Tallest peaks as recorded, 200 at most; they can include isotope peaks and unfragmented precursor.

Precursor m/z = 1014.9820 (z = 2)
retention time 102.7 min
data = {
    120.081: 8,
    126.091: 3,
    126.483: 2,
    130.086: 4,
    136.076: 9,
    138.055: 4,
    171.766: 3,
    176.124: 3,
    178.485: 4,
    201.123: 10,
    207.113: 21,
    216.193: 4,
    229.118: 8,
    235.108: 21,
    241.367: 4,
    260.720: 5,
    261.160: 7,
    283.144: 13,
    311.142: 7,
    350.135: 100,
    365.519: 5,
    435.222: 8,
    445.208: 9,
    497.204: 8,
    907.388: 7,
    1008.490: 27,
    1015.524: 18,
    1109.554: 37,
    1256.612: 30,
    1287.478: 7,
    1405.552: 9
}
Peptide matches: {"SFDIFYFTGFNSDDLIK": "fairly high, 90%"}
Modifications: none
Molecular formula: C97H133N19O29
Bonds covered: 5 of 16
Protein match: Rhoptry protein ROP14 (PF3D7_0613300, C6KSX6)
Measured neutral mass: 2027.949 Da
Fragment assignments: 120.081 (imm(F)); 130.086 (y1-NH3); 136.076 (imm(Y)); 201.123 (internal-DI-CO); 207.113 (a2); 229.118 (internal-DI); 235.108 (b2); 261.160 (internal-IF); 283.144 (internal-FY-CO); 311.142 (internal-FY); 350.135 (b3); 445.208 (b4-H2O); 1008.490 (y9); 1109.554 (y10); 1256.612 (y11)

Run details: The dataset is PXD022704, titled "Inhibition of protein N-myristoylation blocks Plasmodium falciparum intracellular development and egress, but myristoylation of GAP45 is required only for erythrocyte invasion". Sample: Plasmodium falciparum 3D7. Conditions of this sample: strain: 3D7; material: schizont-stage parasites (saponin-lysed infected erythrocytes); treatment: vehicle (DMSO); time: 11 hours labelling, 34 to 45 hours post-invasion; medium: RPMI 1640 with Albumax II; extract: YnMyr-labelled proteins, neutravidin enriched. Enzymatic digestion was performed using trypsin. These spectra were measured on Q Exactive.